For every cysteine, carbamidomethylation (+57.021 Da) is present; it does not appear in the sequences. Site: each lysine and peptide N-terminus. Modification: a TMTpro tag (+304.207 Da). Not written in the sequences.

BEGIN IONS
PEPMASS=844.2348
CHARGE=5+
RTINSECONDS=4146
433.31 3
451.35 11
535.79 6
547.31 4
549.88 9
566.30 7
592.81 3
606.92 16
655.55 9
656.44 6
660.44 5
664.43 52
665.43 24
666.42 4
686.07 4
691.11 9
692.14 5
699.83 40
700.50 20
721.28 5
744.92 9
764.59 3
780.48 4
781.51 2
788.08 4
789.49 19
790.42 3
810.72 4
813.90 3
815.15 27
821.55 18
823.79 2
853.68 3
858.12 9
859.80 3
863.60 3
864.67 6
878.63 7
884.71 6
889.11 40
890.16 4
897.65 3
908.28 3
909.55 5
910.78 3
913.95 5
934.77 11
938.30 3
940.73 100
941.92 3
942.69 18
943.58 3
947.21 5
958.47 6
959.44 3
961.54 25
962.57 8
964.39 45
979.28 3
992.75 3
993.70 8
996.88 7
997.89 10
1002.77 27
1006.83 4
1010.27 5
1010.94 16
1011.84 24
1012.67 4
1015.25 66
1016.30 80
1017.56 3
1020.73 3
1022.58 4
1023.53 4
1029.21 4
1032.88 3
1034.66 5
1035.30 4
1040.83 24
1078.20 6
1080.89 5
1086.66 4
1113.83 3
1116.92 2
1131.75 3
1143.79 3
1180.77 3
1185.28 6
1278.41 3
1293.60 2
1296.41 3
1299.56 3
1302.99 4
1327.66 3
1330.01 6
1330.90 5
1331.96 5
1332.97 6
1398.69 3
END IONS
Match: QNLEGDHNDAPMETEASKNEGKEDVDK, probability 0.99
Elemental formula: C152[13C]28H290N40[15N]8O64S | Calculated mass: 4216.1336 Da | Precursor mass error: +0.9 ppm | Explained intensity: 41% | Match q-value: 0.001 | Protein match: Heat shock 70 kDa protein 4L (Hspa4l, F7F2F3) | Protein positions: 680-706 | Species: Rattus norvegicus | Residues the ladder does not order: Q1-N2, G5-D6, A10-E15, A16-K22, D24-V25
Fragment annotation: y1 451.35, b2 547.31, b7²⁺ 549.88, y2 566.30, b8²⁺ 606.92, b3 660.44, b9²⁺ 664.43, b10²⁺ or y7²⁺ 699.83, y4 780.48, y4 13C 781.51, b4 789.49, b4 13C 790.42, y9²⁺ or y14³⁺ 821.55, y5 909.55, y17³⁺ or b20³⁺ 940.73, b6 961.54, b6 13C 962.57, y18³⁺ 964.39, b15²⁺ 993.70, y19³⁺ 1002.77, y20³⁺ 1040.83, b9 1327.66

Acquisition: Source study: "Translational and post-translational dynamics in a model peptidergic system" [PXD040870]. Sample origin: Rattus norvegicus. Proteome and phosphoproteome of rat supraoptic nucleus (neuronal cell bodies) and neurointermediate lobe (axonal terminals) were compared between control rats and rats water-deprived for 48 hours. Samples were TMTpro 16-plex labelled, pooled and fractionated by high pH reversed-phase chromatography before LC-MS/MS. Recorded for this sample: strain: Sprague Dawley; material: supraoptic nucleus (neuronal cell bodies); group: treatments mixed within TMT plex: control and 48 h water deprivation; fraction: 13. The digesting enzyme was trypsin. These are CID spectra acquired on Orbitrap Fusion Lumos. Fragment tolerance: 0.5 m/z.